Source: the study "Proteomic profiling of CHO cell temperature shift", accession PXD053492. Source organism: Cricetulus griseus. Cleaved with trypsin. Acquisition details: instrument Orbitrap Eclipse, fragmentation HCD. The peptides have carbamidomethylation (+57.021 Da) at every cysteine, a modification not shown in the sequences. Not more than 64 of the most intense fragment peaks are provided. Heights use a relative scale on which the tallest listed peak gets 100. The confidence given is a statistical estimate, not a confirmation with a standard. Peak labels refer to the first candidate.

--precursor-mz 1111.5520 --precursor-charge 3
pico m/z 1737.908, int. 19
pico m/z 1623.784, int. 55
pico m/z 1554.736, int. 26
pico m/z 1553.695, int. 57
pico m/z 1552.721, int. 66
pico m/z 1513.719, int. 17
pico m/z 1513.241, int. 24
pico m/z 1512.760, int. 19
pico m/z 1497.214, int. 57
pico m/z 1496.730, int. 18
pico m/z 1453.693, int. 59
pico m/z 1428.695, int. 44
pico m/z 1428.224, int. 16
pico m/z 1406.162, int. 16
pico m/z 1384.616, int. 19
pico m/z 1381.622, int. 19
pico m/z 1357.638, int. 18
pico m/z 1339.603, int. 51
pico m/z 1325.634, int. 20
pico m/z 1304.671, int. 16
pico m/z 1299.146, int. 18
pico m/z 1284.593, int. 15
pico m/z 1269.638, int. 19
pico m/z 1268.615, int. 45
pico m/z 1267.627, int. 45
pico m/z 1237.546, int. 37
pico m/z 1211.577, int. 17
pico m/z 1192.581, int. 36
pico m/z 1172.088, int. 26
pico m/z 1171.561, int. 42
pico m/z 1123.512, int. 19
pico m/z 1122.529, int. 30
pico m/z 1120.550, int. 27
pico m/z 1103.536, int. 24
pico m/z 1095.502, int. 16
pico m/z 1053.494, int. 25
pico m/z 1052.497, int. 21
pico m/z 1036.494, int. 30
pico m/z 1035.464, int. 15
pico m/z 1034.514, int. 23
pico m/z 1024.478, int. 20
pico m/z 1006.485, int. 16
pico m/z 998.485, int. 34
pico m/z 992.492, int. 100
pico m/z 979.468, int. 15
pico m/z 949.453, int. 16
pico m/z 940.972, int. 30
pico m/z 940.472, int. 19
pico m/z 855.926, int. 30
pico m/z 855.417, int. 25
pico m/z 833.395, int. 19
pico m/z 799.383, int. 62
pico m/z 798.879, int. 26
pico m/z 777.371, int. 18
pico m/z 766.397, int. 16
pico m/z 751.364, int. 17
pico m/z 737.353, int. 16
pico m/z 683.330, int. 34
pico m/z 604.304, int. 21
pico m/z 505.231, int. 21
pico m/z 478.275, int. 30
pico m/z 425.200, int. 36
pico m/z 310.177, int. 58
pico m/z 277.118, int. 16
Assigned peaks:
m/z 310.177: y2 +YK
m/z 425.200: y3 +D
m/z 766.397: y6 +ELV
m/z 992.492: y8 +PE
m/z 1120.550: y9 +Q
m/z 1267.627: y10 +F
m/z 1453.693: y11 +W
m/z 1623.784: y13 +GL
m/z 1496.730: y26(2+)
m/z 478.275: b4
m/z 737.353: b7 +GSD
m/z 1052.497: b10 +SVE
m/z 1339.603: b13 +SAE
m/z 798.879: b15(2+) +KE
m/z 855.417: b16(2+) +I
m/z 940.472: b18(2+) +GL
m/z 1103.536: y9-NH3
m/z 1035.464: b10-NH3
m/z 855.926: b16(2+) iso1
m/z 940.972: b18(2+) iso1
m/z 1053.494: b10 iso1
Putative peptide: NIIHGSDSVESAEKEIGLWFQPEELVDYK
Reliability: fairly high
PTMs: none
Theoretical neutral mass: 3331.6249 Da
Precursor mass error: +2.8 ppm
Species: Cricetulus griseus